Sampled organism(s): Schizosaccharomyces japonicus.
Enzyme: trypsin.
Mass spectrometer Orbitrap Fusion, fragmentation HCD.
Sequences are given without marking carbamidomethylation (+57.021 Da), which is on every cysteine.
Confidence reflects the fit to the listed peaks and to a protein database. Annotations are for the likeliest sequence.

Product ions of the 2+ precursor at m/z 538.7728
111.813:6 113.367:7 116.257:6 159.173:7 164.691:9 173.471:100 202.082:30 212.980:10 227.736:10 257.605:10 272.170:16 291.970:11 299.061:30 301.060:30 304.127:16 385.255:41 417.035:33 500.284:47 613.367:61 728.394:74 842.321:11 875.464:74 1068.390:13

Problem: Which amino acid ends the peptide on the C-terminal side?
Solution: It is arginine (R).

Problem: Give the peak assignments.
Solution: [(728.39, "y6"), (875.46, "y7"), (613.37, "y5"), (500.28, "y4"), (385.26, "y3"), (202.08, "b2"), (272.17, "y2")]

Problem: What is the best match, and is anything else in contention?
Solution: SNFDLDLPR 99%

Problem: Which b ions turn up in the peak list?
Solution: b2.